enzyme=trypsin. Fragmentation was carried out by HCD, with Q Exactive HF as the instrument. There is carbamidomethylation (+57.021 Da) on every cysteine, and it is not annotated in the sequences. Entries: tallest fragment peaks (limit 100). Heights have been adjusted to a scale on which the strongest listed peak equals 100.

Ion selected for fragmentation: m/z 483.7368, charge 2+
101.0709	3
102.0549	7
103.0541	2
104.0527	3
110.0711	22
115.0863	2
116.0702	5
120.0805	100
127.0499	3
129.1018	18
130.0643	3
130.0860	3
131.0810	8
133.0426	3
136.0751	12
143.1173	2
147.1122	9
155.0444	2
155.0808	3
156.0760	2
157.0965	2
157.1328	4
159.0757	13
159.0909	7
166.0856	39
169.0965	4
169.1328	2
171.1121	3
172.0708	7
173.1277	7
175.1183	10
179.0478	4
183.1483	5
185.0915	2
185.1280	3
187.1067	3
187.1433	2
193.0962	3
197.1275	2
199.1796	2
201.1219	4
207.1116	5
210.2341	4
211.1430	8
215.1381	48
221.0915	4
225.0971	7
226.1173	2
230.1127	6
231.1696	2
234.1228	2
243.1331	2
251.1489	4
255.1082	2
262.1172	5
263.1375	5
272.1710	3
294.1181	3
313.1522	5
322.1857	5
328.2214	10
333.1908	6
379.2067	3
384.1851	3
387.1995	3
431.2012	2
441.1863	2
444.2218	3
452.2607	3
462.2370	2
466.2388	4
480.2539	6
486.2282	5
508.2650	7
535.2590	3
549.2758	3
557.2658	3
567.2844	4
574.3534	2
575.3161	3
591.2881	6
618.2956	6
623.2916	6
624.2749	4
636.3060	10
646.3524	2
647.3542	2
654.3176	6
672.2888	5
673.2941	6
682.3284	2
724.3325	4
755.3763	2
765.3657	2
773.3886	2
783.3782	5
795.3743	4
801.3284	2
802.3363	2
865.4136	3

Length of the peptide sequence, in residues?
It contains 9 residues.

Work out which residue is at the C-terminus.
Phenylalanine, F.

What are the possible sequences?
TGAIHSSFF, 0.99

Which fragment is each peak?
immonium F (120.0805) | y1 (166.0856) | immonium H (110.0711) | b2 (159.0757) | b7-H2O (636.3060) | a2 (131.0810) | b5 (480.2539) | b7 (654.3176) | b3 (230.1127) | int AIH (322.1857) | y2 (313.1522) | b8-H2O (783.3782) | b6 (567.2844) | y5 (624.2749) | int GAIH (379.2067) | y8 (865.4136) | a5 (452.2607) | b6-H2O (549.2758)

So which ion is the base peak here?
Peak m/z 120.0805 -> immonium F: the immonium ion of phenylalanine.

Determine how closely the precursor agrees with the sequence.
Calculated m/z: 483.7376; error: -1.7 ppm.

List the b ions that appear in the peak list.
b2, b3, b5, b6 and b7.

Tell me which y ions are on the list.
y1, y2, y5 and y8.